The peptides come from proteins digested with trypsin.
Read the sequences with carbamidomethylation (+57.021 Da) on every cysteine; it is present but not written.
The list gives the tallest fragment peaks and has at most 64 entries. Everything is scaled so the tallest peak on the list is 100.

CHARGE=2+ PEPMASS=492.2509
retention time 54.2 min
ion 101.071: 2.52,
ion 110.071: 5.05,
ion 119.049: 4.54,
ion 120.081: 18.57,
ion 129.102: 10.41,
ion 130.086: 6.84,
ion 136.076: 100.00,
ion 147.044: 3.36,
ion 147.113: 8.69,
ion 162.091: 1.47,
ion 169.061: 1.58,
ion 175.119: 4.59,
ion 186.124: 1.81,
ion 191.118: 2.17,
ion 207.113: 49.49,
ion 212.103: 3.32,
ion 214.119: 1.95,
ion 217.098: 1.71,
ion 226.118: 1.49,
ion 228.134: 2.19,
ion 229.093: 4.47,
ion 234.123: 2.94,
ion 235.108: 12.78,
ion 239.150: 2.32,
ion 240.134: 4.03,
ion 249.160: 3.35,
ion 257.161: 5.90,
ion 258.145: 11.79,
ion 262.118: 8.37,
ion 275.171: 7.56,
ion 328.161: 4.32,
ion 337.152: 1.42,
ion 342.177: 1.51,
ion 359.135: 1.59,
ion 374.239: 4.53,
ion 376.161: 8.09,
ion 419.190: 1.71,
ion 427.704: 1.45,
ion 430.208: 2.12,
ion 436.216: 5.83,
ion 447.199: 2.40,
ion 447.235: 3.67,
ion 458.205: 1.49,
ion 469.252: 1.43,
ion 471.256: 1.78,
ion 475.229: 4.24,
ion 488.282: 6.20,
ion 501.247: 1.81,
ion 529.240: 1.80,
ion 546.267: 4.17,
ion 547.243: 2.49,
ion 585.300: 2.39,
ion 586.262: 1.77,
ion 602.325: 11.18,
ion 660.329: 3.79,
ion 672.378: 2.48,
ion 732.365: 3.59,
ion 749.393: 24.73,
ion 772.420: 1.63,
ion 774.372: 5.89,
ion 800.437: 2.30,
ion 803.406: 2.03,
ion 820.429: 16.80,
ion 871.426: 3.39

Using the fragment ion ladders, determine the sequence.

Precursor m/z 492.2509, charge 2+, neutral mass 982.487 Da.

y-ion ladder, read starting at the C-terminus, from H2O plus a proton (19.018):
y1 147.113: +128.095 = K
y2 275.171: +128.058 = Q
y3 374.239: +99.068 = V
y4 488.282: +114.043 = N
y5 602.325: +114.043 = N
y6 749.393: +147.068 = F
y7 820.429: +71.036 = A
Remainder from the last y ion to MH+: 163.07 = Y

The match is YAFNNVQK (calculated mass 982.487 Da).

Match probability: 99%
Peak identities: imm Q at 101.071; imm F at 120.081; y1-H2O at 129.102; y1-NH3 at 130.086; imm Y at 136.076; y1 at 147.113; NV-CO internal at 186.124; a2 at 207.113; NV internal at 214.119; b2-H2O at 217.098; VQ internal at 228.134; NN internal at 229.093; FN-CO internal at 234.123; b2 at 235.108; y2-H2O at 257.161; y2-NH3 at 258.145; FN internal at 262.118; y2 at 275.171; NNV internal at 328.161; NVQ internal at 342.177; y3 at 374.239; FNN internal at 376.161; AFNN internal at 447.199; y4-NH3 at 471.256; FNNV internal at 475.229; y4 at 488.282; y5-NH3 at 585.300; y5 at 602.325; y6-NH3 at 732.365; y6 at 749.393; y7-NH3 at 803.406; y7 at 820.429